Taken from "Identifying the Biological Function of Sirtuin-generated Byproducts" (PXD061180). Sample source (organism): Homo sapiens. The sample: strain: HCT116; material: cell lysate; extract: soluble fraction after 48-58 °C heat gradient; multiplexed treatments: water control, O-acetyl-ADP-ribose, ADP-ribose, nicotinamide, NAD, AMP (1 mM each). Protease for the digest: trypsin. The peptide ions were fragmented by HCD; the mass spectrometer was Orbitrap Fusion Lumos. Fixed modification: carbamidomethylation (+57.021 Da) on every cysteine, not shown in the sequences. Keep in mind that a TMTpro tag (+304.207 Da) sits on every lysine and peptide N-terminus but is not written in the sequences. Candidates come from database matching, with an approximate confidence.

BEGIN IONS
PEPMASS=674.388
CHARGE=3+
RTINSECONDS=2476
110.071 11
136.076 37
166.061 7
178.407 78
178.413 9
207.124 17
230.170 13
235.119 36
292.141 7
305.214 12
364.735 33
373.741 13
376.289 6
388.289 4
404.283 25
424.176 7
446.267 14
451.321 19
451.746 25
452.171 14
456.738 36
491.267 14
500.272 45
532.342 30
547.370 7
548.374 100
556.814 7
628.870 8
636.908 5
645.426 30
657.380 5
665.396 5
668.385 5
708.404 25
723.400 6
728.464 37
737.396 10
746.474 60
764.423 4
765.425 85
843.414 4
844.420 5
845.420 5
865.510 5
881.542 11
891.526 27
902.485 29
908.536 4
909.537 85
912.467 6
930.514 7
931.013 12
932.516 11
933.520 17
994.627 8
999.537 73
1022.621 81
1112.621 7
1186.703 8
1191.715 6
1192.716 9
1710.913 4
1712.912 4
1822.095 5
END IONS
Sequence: VQLTYLPHGCPK
Posterior probability: 99%
PTMs: only the fixed ones
Molecular formula: C80[13C]14H151N19[15N]4O23S
Share of listed intensity explained: 73%
Bond coverage: 11 of 11
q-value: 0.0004
Protein match: Inositol hexakisphosphate and diphosphoinositol-pentakisphosphate kinase 2 (PPIP5K2, O43314)
Protein's organism: Homo sapiens
Measured neutral mass: 2020.142 Da
Ions assigned:
y1+	451.321
y2+	548.374
y3+	708.404
y4+	765.425
y5+	902.485
y5++	451.746
y6+	999.537
y6++	500.272
y7+	1112.621
y7++	556.814
b1+	404.283
b2+	532.342
b3+	645.426
b4+	746.474
b5+	909.537
b6+	1022.621
b8++	628.870
b9++	657.380
b10++	737.396
b4-H2O+	728.464
b5-H2O+	891.526
a1+	376.289
a5+	881.542
a6+	994.627
precursor-H2O+++	668.385
int(PH-CO)	207.124
int(PH)	235.119
int(PHG)	292.141
int(PHGC)	452.171
immonium H	110.071
immonium Y	136.076
whole tag	305.214